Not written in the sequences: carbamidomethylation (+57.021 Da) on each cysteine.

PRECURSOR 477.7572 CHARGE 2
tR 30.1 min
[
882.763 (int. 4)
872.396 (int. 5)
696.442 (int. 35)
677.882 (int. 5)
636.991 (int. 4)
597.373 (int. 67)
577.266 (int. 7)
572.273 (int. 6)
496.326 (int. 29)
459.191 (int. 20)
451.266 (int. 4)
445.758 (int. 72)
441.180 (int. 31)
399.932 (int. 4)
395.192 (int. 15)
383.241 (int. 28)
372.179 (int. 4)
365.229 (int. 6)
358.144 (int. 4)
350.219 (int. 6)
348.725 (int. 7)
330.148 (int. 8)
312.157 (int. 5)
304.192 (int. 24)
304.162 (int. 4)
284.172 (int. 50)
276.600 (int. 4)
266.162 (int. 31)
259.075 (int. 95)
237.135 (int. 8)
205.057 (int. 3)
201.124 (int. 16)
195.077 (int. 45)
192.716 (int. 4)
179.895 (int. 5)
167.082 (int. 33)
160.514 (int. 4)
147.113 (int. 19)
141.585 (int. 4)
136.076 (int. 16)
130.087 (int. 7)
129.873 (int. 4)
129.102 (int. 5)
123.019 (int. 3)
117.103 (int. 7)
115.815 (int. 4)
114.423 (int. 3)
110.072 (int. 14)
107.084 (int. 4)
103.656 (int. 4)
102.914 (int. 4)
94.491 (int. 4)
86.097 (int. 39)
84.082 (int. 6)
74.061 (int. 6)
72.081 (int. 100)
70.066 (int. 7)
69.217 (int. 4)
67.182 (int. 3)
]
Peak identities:
147.11 y(1)
284.17 y(2)
383.24 y(3)
496.33 y(4)
597.37 y(5)
696.44 y(6)
348.73 y(6)(2+)
259.08 b(2)
358.14 b(3)
459.19 b(4)
572.27 b(5)
129.10 y(1)-H2O
130.09 y(1)-NH3
266.16 y(2)-H2O
365.23 y(3)-H2O
195.08 b(2)-CH4SO
395.19 b(4)-CH4SO
441.18 b(4)-H2O
330.15 a(3)
445.76 p-CH4SO(2+)
201.12 internal VT
237.14 internal VH
350.22 internal LVH
451.27 internal TLVH
72.08 V immonium
74.06 T immonium
84.08 K-NH3 immonium
86.10 L/I immonium
110.07 H immonium
Likeliest peptide: [-17.0265]-QM[+15.9949]VTLVHK 0.99
Modified residues: cyclisation to pyroglutamate on the N-terminus and oxidation on M2
Chemical formula: C42H71N11O12S
Precursor error: -0.6 ppm
Organism: Synechocystis sp.

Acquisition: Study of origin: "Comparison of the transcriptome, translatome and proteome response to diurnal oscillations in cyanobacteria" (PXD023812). Sample organism: Synechocystis sp. PCC 6803 substr. GT-I. Conditions of this sample: strain: PCC 6803 substrain GT-I; material: cells; medium: BG-11; setting: turbidostat photobioreactor, artificial day-night light regime, 7% CO2. Digestion: trypsin. The peptide ions were fragmented by HCD; the mass spectrometer was Q Exactive HF.